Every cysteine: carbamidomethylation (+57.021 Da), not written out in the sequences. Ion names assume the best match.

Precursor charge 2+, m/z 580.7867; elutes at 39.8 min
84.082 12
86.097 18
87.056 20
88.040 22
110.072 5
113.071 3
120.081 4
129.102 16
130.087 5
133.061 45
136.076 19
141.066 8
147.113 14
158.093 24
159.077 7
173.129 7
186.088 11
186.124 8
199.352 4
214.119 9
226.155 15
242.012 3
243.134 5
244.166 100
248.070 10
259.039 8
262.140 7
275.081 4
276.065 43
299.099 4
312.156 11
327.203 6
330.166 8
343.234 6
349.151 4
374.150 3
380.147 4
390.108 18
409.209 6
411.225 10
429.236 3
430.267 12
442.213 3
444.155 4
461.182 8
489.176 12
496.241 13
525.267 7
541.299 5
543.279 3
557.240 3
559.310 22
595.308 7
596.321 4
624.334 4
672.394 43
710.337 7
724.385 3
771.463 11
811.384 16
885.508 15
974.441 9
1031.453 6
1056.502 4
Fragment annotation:
imm. K-NH3	84.082
imm. L/I	86.097
imm. N	87.056
a1	88.040
y1-H2O	129.102
y1-NH3	130.087
y1	147.113
internal NV-CO	186.124
internal NV	214.119
y2-H2O	226.155
internal IE	243.134
y2	244.166
a2	248.070
internal CN	275.081
b2	276.065
internal IES-H2O	312.156
internal NVI	327.203
internal IES	330.166
y3	343.234
internal CNV	374.150
b3	390.108
internal VIES	429.236
y4	430.267
a4	461.182
b4	489.176
y5-H2O	541.299
y5	559.310
y6	672.394
y7	771.463
y8	885.508
Assignment: DCNVIESVPK, 99%
Mods: only the fixed ones; Formula: C48H81N13O18S; Monoisotopic mass: 1159.5543 Da; Intensity explained: 63%; Bond coverage: 8 of 9; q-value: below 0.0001; Measured neutral mass: 1159.559 Da

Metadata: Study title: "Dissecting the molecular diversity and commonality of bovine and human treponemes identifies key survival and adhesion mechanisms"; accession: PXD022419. Sample details: organism: Treponema phagedenis; material: cell pellet. Proteolysis was carried out with trypsin. MS/MS acquired on Q Exactive.